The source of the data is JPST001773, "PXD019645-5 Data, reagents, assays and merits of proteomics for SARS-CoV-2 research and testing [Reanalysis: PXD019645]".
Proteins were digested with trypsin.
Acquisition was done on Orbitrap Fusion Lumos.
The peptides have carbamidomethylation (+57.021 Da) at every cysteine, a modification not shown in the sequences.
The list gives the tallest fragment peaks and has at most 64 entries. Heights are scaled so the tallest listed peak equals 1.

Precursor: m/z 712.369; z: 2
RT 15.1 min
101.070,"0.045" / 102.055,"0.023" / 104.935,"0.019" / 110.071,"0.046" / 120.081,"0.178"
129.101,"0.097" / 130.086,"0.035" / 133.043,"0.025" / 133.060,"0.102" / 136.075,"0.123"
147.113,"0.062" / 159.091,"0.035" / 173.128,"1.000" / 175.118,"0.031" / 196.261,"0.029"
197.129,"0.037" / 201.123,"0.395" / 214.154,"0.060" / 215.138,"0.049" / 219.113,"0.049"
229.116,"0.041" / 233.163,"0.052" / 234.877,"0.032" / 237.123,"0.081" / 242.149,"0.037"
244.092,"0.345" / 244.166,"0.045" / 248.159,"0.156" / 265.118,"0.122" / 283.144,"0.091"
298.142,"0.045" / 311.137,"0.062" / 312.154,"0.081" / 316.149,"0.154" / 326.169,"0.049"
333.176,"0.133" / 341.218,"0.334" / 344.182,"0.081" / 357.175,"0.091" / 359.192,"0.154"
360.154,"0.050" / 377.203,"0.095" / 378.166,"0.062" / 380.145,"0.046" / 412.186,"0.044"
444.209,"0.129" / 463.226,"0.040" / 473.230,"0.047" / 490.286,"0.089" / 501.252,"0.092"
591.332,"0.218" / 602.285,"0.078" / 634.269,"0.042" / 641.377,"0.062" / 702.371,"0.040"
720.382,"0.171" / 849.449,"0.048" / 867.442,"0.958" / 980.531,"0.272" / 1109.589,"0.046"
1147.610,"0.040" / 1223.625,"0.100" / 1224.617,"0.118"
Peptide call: SLDQIFETLETK (near certain)
Modifications: none; Theoretical neutral mass: 1422.7242 Da; Measured neutral mass: 1422.723 Da
Peak assignments: imm. Q 101.070, imm. E 102.055, imm. F 120.081, y1-H2O 129.101, y1-NH3 130.086, y1 147.113, a2 173.128, internal-TL-H2O 197.129, b2 201.123, internal-QI-CO 214.154, internal-TL 215.138, internal-LD 229.116, internal-QI 242.149, internal-DQ 244.092, y2 248.159, b3-H2O 298.142, b3 316.149, internal-ETL-H2O 326.169, internal-ETL 344.182, internal-LDQ 357.175, y3-H2O 359.192, internal-FET-H2O 360.154, y3 377.203, internal-FET 378.166, b4 444.209, y4 490.286, y5 591.332, y6-H2O 702.371, y6 720.382, y7-H2O 849.449, y7 867.442, y8 980.531, y10 1223.625